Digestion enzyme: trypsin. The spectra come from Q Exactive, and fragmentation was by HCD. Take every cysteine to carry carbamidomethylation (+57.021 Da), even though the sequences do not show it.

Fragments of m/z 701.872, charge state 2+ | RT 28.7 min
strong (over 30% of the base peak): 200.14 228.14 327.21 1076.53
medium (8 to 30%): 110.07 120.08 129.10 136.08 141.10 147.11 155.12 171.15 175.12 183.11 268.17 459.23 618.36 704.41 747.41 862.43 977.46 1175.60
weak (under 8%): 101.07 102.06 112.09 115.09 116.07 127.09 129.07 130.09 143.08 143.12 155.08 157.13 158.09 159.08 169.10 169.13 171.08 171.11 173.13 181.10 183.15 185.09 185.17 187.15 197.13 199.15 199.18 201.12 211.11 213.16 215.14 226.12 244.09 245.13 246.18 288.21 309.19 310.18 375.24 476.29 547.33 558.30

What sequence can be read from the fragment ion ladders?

Precursor m/z = 701.872, charge = 2+, neutral mass = 1401.729 Da.

y series (read from the C-terminus; start 19.018, water plus a proton):
y1 175.12: +156.10 = R
y2 288.21: +113.09 = L/I
y3 375.24: +87.03 = S
y4 476.29: +101.05 = T
y5 547.33: +71.04 = A
y6 618.36: +71.03 = A
y7 747.41: +129.05 = E
y8 862.43: +115.02 = D
y9 977.46: +115.03 = D
y10 1076.53: +99.07 = V
y11 1175.60: +99.07 = V
How far from the last y ion to MH+? 227.14 = tentatively A + R, or L/I + N, or Q + V, order unknown

With a proton (1.007) as the starting point, the b ladder from the N-terminus reads:
b2 228.14: +227.13 = tentatively A + R, or L/I + N, or Q + V, order unknown
b3 327.21: +99.07 = V

What the steps support is (227.13 Da)VVDDEAATSLR; they leave the rest open. Each L may be isoleucine.

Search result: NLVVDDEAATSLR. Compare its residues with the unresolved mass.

NL accounts for the 227.13 gap (calc. 227.127).
Its calculated mass is 1401.710 Da, and the precursor gives 1401.729.

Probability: 0.99
Fragment assignments: 102.06 immonium E, 112.09 immonium R-NH3, 115.09 int AA-CO, 143.08 int AA, 158.09 y1-NH3+, 171.15 int VV-CO, 173.13 int SL-CO, 175.12 y1+, 183.11 int SL-H2O, 185.17 int LV-CO, 199.15 int VV, 200.14 a2+, 201.12 int SL, 211.11 b2-NH3+, 213.16 int LV, 228.14 b2+, 288.21 y2+, 309.19 b3-H2O+, 310.18 b3-NH3+, 327.21 b3+, 375.24 y3+, 476.29 y4+, 547.33 y5+, 618.36 y6+, 747.41 y7+, 862.43 y8+, 977.46 y9+, 1076.53 y10+, 1175.60 y11+